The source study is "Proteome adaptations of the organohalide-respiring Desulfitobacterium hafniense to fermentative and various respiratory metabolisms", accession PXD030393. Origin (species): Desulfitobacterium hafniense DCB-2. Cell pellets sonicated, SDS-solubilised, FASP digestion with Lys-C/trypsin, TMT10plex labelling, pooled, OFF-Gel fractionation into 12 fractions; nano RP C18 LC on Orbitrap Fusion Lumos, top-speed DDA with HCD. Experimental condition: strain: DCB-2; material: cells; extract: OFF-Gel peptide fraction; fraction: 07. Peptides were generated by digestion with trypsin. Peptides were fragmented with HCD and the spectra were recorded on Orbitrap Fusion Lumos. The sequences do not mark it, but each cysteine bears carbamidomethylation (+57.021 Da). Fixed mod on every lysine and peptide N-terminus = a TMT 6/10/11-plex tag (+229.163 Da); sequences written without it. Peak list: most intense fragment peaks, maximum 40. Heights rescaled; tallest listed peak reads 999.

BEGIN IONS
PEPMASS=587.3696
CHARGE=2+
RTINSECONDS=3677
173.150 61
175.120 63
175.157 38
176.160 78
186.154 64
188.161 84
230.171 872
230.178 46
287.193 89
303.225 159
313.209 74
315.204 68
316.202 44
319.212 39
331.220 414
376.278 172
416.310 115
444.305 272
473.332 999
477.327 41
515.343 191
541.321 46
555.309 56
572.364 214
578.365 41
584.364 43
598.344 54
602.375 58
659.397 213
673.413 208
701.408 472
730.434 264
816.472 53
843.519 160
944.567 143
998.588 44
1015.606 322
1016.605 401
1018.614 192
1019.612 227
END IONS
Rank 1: TIAGEPK, high, 99%
Modifications: only the fixed ones | Formula: C47[13C]8H94N10[15N]2O15 | Error: +6.5 ppm | Protein match: ABC transporter related (Dhaf_2848, B8FXF2) | Residues: 514-520 | Measured neutral mass: 1172.725 Da
Peak identities:
* 376.28 = y1
* 473.33 = y2
* 602.38 = y3
* 659.40 = y4
* 730.43 = y5
* 843.52 = y6
* 331.22 = b1
* 444.31 = b2
* 515.34 = b3
* 572.36 = b4
* 701.41 = b5
* 584.36 = y3-H2O
* 303.23 = a1
* 416.31 = a2
* 673.41 = a5
* 578.37 = precursor-H2O++
* 230.17 = intact tag